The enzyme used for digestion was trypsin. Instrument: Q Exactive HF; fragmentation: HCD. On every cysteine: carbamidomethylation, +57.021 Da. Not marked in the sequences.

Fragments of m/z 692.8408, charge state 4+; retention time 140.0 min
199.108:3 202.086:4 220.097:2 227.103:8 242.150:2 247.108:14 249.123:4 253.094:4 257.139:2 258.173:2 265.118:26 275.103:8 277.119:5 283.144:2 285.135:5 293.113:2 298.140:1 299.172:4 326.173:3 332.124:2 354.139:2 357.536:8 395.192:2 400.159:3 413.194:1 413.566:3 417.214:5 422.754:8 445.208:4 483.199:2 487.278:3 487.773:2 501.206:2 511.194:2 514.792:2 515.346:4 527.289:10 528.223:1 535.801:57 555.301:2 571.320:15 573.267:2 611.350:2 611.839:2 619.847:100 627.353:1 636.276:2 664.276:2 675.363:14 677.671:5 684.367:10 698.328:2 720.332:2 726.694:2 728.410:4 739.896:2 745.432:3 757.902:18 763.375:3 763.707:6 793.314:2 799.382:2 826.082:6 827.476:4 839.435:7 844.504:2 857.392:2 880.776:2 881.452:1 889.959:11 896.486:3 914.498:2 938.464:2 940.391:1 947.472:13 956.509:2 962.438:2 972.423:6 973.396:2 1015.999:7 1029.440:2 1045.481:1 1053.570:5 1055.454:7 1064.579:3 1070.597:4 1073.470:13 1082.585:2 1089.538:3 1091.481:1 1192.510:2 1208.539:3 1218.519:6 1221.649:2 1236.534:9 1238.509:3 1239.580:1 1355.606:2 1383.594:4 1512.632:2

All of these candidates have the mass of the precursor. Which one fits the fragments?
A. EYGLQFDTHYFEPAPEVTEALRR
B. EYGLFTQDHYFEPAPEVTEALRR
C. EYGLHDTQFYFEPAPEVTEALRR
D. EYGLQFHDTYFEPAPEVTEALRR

D = EYGLQFHDTYFEPAPEVTEALRR.

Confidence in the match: 99%
Fragment assignments:
mz,ion
619.847,y11^2
535.801,y9^2
265.118,a2
757.902,y13^2
571.320,y10^2
675.363,y12-18^2
1073.470,b9-18
947.472,y16^2
889.959,y15^2
527.289,y9-17^2
684.367,y12^2
1236.534,b10-18
227.103,internal EP
275.103,b2-18
357.536,y9^3
422.754,y7^2
1015.999,y17^2
839.435,y14^2
972.423,b8-18
826.082,y21^3
277.119,internal FE
677.671,y17^3
285.135,internal FH
1053.570,y9-17
1070.597,y9
253.094,internal HD
1383.594,b11-18
299.172,internal GLQ
249.123,internal FE-28
728.410,y6-17
445.208,b4-18
515.346,y4
827.476,y7-17
745.432,y6
487.278,y8^2
1089.538,y18^2
199.108,internal EP-28
326.173,internal PEV
413.566,y11^3
400.159,internal FHD
857.392,b7-18
938.464,y16-18^2
258.173,y4^2
720.332,b6-18
395.192,internal EPAP
573.267,b5-18
1512.632,b12-18
844.504,y7
293.113,b2
332.124,b3-18
242.150,internal LQ
354.139,internal HDT
257.139,internal FH-28
956.509,y8-17
726.694,y18^3
1091.481,b9
298.140,internal EPA
881.452,y15-17^2
413.194,internal QFH
627.353,y5-17
528.223,internal QFHD